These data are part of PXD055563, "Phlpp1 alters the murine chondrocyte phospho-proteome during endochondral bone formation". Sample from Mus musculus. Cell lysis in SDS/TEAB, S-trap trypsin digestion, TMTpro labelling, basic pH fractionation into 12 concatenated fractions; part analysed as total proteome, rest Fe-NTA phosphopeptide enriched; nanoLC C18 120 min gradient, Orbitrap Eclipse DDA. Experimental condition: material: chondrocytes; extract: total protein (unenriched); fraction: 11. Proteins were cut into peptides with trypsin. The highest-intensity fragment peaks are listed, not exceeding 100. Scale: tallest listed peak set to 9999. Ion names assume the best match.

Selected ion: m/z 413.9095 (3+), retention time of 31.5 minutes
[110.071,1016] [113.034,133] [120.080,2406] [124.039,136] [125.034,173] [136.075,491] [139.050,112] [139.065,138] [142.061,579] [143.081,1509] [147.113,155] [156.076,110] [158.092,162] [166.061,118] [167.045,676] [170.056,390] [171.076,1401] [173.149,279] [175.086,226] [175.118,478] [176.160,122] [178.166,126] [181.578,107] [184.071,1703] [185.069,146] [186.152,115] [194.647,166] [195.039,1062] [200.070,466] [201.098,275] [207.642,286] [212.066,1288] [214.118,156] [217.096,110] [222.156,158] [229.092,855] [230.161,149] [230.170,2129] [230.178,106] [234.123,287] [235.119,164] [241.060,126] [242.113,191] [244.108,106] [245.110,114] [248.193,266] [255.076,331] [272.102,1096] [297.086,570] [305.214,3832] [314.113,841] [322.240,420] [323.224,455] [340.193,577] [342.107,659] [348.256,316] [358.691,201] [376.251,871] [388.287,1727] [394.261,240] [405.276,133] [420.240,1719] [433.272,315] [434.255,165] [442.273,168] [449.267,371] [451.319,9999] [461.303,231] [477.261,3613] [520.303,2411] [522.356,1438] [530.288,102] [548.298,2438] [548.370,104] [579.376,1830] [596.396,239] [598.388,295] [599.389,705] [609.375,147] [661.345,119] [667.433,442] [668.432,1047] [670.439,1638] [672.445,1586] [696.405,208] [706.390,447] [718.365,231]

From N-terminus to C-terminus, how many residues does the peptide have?
The peptide is 7 residues long.

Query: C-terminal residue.
K, that is, lysine.

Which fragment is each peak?
242.113: int(GAP[Oxidation]), 305.214: intact tag, 420.240: b1, 449.267: a2, 451.319: y1, 477.261: b2, 520.303: a3, 522.356: y2, 530.288: b3-H2O, 548.298: b3, 579.376: y3, 661.345: b4, 718.365: b5

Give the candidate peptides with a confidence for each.
[TMTpro]-DGAP[Oxidation]GAK[TMTpro] (prob. 0.90)

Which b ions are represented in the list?
b1, b2, b3, b4 and b5.

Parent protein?
Collagen alpha-1(I) chain (Col1a1, P11087), residues 1016 to 1022; the same sequence is also encoded elsewhere (other genes: 1).